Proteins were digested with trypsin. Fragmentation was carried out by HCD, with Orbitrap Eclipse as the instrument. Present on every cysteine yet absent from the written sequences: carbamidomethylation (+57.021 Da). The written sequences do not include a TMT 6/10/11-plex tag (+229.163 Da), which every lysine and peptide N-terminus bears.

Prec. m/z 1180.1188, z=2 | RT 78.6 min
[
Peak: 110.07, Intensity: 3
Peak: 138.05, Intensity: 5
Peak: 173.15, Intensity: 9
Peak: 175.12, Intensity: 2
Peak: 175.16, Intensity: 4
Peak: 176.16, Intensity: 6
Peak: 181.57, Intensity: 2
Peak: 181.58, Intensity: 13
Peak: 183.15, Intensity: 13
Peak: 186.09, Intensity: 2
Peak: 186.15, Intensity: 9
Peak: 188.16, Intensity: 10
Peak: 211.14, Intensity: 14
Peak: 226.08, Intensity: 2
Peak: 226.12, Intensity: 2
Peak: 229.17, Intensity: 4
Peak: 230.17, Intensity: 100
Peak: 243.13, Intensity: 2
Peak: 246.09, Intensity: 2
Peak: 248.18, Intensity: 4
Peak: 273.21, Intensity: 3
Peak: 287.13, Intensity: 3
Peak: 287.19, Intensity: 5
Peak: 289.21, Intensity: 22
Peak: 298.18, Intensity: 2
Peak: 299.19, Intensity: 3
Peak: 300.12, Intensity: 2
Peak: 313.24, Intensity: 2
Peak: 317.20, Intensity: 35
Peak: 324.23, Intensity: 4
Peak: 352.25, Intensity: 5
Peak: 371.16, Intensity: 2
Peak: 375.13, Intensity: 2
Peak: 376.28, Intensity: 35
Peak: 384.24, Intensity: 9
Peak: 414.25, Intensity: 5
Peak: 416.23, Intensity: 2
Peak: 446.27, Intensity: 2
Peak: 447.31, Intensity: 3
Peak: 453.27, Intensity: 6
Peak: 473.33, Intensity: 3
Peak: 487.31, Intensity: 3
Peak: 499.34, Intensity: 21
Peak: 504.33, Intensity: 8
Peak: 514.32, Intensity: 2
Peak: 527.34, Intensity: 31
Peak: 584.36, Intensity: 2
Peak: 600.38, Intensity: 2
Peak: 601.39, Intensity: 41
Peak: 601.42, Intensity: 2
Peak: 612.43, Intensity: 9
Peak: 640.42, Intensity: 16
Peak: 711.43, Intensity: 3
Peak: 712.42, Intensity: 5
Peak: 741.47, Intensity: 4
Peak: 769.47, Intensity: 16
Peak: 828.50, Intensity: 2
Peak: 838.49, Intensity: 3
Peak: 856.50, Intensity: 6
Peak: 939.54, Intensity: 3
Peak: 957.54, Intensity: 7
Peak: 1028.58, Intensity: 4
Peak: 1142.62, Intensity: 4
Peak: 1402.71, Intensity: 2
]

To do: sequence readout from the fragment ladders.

The precursor appears at m/z 1180.1188 with charge 2+; its neutral mass is 2358.223 Da.

Here is the y series, read from the C-terminus and starting from water plus a proton (19.018):
y1 376.28: +357.26 = K(+229.16)
y2 504.33: +128.05 = Q
y3 601.39: +97.06 = P
Between the last y ion and the whole peptide (MH+): 1757.84 = residues not identified by this step

b series, reading in from the N-terminus, initial value a proton (1.007):
b1 317.20: +316.19 = S with the terminal +229.16
b2 414.25: +97.05 = P
b3 527.34: +113.09 = L/I
b4 640.42: +113.08 = L/I
b5 769.47: +129.05 = E
b6 856.50: +87.03 = S
b7 957.54: +101.04 = T
b8 1028.58: +71.04 = A
b9 1142.62: +114.04 = N
b11 1402.71: +260.09 = a mass that would fit E + M

From b 1402.71, y 601.39 and the neutral mass: 356.14 = residues not identified by this step

Together the steps give SPLLESTAN{260.09}{356.14}PQK, with each open stretch written as its mass. Leu and Ile weigh the same, so both are written L.

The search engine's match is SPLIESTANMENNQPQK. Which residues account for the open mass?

ME weighs 260.083, for the gap of 260.09.
NNQ weighs 356.144, for the gap of 356.14.
The whole peptide comes to 2358.226 Da, against 2358.223 measured.

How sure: firm
Peak labels: 230.17 [cleaved tag], 601.39 [y3], 376.28 [y1], 317.20 [b1], 527.34 [b3], 289.21 [a1], 499.34 [a3], 640.42 [b4], 769.47 [b5], 211.14 [internal-PL], 183.15 [internal-PL-CO], 612.43 [a4], 504.33 [y2], 957.54 [b7], 453.27 [internal-PLIE], 856.50 [b6], 712.42 [y4-NH3], 414.25 [b2], 1142.62 [b9], 324.23 [internal-PLI], 1028.58 [b8], 741.47 [a5], 838.49 [b6-H2O], 939.54 [b7-H2O], 487.31 [y2-NH3], 711.43 [y4-H2O], 287.13 [internal-TAN], 186.09 [internal-AN], 226.12 [internal-QP], 375.13 [internal-NME], 243.13 [internal-IE], 828.50 [a6], 584.36 [y3-NH3], 246.09 [internal-NM], 1402.71 [b11]